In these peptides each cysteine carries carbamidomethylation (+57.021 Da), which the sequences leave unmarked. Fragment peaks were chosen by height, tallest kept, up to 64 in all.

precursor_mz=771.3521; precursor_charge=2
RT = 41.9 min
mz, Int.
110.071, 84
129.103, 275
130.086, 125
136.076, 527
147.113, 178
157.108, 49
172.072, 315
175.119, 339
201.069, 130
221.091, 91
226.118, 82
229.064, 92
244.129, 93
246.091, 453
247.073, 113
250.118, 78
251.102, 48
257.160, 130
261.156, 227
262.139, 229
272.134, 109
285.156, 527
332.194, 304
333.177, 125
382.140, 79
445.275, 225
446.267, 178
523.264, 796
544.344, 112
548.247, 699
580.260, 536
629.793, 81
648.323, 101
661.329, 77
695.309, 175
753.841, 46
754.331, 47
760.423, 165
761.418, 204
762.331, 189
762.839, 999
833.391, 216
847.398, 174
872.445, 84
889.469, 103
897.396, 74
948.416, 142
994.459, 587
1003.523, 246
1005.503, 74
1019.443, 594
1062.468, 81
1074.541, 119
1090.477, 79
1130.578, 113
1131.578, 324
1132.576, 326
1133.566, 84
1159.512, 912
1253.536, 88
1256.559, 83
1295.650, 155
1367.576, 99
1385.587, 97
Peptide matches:
1. REFDIGEGDAYNR | weak
2. REFDLGEGDAYNR | very weak
Observed mass: 1540.690 Da
Ion assignments (best match): 136.076 (Imm-Y), 157.108 (y1-18), 175.119 (y1), 272.134 (y2-17), 523.264 (y4), 548.247 (b4), 661.329 (b5), 695.309 (y6), 762.839 (precursor-17^2), 847.398 (b7), 994.459 (y9), 1019.443 (b9), 1090.477 (b10), 1253.536 (b11), 1256.559 (y11), 1367.576 (b12), 1385.587 (y12)

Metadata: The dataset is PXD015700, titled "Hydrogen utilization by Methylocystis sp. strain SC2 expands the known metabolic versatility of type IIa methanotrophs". Sample origin: Methylocystis hydrogenophila. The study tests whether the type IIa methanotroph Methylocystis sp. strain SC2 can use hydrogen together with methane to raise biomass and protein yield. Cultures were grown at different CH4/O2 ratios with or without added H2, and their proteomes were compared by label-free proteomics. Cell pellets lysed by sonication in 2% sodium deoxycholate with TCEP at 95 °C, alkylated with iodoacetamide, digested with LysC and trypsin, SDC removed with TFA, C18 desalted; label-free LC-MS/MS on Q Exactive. Recorded for this sample: strain: SC2; material: cells. Digest: trypsin. The instrument in this experiment was Q Exactive.